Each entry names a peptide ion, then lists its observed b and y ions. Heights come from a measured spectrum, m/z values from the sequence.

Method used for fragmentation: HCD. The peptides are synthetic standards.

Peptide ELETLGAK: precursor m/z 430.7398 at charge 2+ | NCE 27
147.113|19 (y(1))
194.631|2 (y(4)++)
218.150|11 (y(2))
243.134|8 (b(2))
275.171|92 (y(3))
309.676|2 (y(6)++)
366.219|4 (y(7)++)
388.255|42 (y(4))
489.303|85 (y(5))
618.346|100 (y(6))
731.430|6 (y(7))

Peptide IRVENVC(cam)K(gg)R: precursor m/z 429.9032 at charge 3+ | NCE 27
175.119|10 (y(1))
249.655|3 (b(4)++)
270.192|5 (b(2))
289.147|7 (y(3)++)
306.677|12 (b(5)++)
338.682|10 (y(4)++)
356.211|4 (b(6)++)
369.261|3 (b(3))
417.257|28 (y(2))
498.303|24 (b(4))
577.287|93 (y(3))
612.346|100 (b(5))
676.356|9 (y(4))
711.415|14 (b(6))
790.399|2 (y(5))

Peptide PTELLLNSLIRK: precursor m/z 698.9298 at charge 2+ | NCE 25
147.113|6 (y(1))
199.108|22 (b(2))
303.214|31 (y(2))
328.150|45 (b(3))
416.298|12 (y(3))
441.234|68 (b(4))
529.382|10 (y(4))
535.358|6 (y(9)++)
554.318|54 (b(5))
599.880|43 (y(10)++)
616.414|25 (y(5))
625.877|53 (b(11)++)
650.403|42 (y(11)++)
667.403|30 (b(6))
730.457|79 (y(6))
781.445|7 (b(7))
843.541|100 (y(7))
868.477|3 (b(8))
956.625|60 (y(8))
981.562|3 (b(9))
1069.709|28 (y(9))
1094.646|6 (b(10))
1198.752|24 (y(10))
1250.747|7 (b(11))
1299.799|11 (y(11))

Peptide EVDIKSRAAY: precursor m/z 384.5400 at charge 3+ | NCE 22
182.081|21 (y(1))
229.118|2 (b(2))
253.118|2 (y(2))
348.195|23 (y(6)++)
404.737|39 (y(7)++)
462.251|100 (y(8)++)
480.257|1 (y(4))
485.769|1 (b(9)++)
511.785|8 (y(9)++)
567.289|14 (y(5))
695.383|5 (y(6))

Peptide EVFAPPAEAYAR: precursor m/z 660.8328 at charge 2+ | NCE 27
229.118|16 (b(2))
376.187|19 (b(3))
389.198|3 (y(7)++)
437.725|85 (y(8)++)
447.224|7 (b(4))
473.243|2 (y(9)++)
480.257|2 (y(4))
680.336|1 (y(6))
777.389|15 (y(7))
874.442|100 (y(8))
945.479|14 (y(9))
1092.547|14 (y(10))

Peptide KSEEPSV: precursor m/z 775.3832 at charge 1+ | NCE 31
205.118|19 (y(2))
216.134|8 (b(2))
302.171|85 (y(3))
345.177|12 (b(3))
431.214|11 (y(4))
474.219|100 (b(4))
571.272|9 (b(5))
647.288|4 (y(6))
658.304|9 (b(6))

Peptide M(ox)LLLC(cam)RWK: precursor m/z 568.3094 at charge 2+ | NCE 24
147.113|15 (y(1))
261.127|67 (b(2))
333.192|11 (y(2))
374.211|74 (b(3))
381.708|3 (y(5)++)
402.217|2 (b(6)++)
438.250|27 (y(6)++)
487.295|10 (b(4))
489.293|11 (y(3))
494.792|6 (y(7)++)
495.257|4 (b(7)++)
647.326|3 (b(5))
649.324|57 (y(4))
762.408|100 (y(5))
803.427|11 (b(6))
875.492|95 (y(6))
988.576|9 (y(7))
989.506|14 (b(7))